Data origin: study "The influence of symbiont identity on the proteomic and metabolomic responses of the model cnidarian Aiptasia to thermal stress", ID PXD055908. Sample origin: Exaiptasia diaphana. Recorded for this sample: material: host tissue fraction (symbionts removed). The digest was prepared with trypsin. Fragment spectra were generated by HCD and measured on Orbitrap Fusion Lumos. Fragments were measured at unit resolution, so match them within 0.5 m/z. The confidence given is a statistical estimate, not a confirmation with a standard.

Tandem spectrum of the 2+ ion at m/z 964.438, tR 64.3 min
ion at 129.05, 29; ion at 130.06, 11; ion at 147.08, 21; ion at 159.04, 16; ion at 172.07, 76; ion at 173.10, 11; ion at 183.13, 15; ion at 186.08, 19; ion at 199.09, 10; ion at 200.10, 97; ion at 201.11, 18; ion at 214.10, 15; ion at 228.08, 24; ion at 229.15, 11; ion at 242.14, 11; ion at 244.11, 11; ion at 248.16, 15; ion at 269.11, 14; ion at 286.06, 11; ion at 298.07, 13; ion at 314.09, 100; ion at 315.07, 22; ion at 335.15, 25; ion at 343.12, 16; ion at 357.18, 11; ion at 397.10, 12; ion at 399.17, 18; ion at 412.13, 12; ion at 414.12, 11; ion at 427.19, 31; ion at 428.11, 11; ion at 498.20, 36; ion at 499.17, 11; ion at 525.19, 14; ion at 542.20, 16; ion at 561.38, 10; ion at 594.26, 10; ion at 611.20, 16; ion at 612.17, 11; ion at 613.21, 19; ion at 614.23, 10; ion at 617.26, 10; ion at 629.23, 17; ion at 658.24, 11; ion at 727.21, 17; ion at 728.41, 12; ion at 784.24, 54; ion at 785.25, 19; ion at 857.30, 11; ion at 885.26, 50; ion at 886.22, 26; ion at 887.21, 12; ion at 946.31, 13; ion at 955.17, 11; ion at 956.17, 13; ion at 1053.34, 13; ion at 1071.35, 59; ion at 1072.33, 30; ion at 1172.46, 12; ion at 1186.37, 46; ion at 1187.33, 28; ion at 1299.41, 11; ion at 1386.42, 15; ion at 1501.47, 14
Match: (cam)-AANIDSLDWTGNDYSTK (confidence 75%); alternatively another sequence or form (confidence 25%)
Observed mass: 1926.861 Da
Assigned peaks: 147.08: y1, 248.16: y2, 335.15: y3, 498.20: y4, 613.21: y5, 727.21: y6, 784.24: y7, 885.26: y8, 1071.35: y9, 1186.37: y10, 1299.41: y11, 1386.42: y12, 1501.47: y13, 129.05: b1, 200.10: b2, 314.09: b3, 427.19: b4, 542.20: b5, 629.23: b6, 857.30: b8, 525.19: b5-NH3, 611.20: b6-H2O, 172.07: a2, 286.06: a3, 399.17: a4, 159.04: W immonium, 428.11: b4 isotope, 499.17: y4 isotope, 785.25: y7 isotope, 886.22: y8 isotope, 1072.33: y9 isotope, 1187.33: y10 isotope